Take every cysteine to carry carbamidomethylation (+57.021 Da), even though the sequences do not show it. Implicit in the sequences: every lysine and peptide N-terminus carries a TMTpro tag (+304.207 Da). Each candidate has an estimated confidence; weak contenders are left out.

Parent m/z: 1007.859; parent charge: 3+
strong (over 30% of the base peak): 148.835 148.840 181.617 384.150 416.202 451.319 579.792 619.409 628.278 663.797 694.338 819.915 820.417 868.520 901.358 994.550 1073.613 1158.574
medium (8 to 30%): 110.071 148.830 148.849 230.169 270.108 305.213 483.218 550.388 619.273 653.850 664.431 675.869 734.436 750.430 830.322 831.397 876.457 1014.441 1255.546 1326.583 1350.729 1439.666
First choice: GPKS[Phospho]DDDGFEIVPIEDPAK
Estimated confidence: 90%
Modifications: phosphorylation on S4 | Explained intensity: 30% | Backbone bonds with an ion: 4 of 18 | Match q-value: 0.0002 | Neutral mass: 3020.555 Da | Residues whose order the peaks leave open: G1-V12, P13-E15, P17-A18
Peak identities: 305.21 cleaved tag; 451.32 y1; 619.41 y3; 734.44 y4; 819.92 b10-H3PO4^2+; 820.42 b10-H3PO4^2+ isotope; 876.46 b11-H3PO4^2+; 1073.61 y7

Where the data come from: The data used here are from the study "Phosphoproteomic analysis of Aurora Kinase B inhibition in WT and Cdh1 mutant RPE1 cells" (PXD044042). Sample from Homo sapiens. Experimental condition: strain: RPE1; material: cells; tmt mix: wild type and Cdh1 mutant, barasertib and untreated. Enzyme used for proteolysis: trypsin. MS/MS on Orbitrap Eclipse, fragmentation by HCD.